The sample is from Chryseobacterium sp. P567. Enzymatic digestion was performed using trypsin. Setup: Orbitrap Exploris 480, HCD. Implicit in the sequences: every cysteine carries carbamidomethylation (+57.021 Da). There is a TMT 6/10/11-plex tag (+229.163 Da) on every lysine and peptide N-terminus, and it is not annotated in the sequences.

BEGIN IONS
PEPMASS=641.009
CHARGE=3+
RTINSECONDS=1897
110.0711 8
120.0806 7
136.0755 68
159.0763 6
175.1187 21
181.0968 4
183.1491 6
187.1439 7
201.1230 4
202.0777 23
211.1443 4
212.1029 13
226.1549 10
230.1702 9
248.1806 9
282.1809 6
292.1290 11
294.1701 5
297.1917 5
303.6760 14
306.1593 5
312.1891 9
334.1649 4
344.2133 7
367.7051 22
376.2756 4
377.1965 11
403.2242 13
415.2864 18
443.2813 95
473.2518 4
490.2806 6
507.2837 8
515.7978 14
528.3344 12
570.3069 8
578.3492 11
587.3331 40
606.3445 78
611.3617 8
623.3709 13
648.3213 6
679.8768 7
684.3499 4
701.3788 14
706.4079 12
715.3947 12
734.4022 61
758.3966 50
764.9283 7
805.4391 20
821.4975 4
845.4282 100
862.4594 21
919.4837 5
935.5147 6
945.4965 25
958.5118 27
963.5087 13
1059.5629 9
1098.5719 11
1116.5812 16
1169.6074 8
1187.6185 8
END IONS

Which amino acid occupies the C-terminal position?
Arginine, i.e. R.

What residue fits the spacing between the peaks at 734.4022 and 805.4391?
Taking the difference yields 71.0369, in agreement with alanine (A), residue mass 71.0371.

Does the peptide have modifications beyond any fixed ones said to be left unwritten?
No.

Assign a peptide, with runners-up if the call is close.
{"GGVYQAGTLSGNPLAMR": 0.99}

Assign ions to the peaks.
Y immonium at 136.0755, int(GT) at 159.0763, y1 at 175.1187, int(PL-CO) at 183.1491, int(LS) at 201.1230, int(PL) at 211.1443, int(NP) at 212.1029, whole tag at 230.1702, int(PLA) at 282.1809, int(YQ) at 292.1290, y5^2+ at 294.1701, y2 at 306.1593, b2 at 344.2133, y3 at 377.1965, a3 at 415.2864, b3 at 443.2813, y4-NH3 at 473.2518, y4 at 490.2806, y5-NH3 at 570.3069, a4 at 578.3492, y5 at 587.3331, b4 at 606.3445, y6-NH3 at 684.3499, y6 at 701.3788, a5 at 706.4079, b5 at 734.4022, y7 at 758.3966, b6 at 805.4391, y8 at 845.4282, b7 at 862.4594, a8 at 935.5147, b8-H2O at 945.4965, y9 at 958.5118, b8 at 963.5087, y10 at 1059.5629, y11-H2O at 1098.5719, y11 at 1116.5812, y12-H2O at 1169.6074, y12 at 1187.6185

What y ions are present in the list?
y1, y2, y3, y4, y5, y6, y7, y8, y9, y10, y11 and y12.

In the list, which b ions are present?
b2, b3, b4, b5, b6, b7 and b8.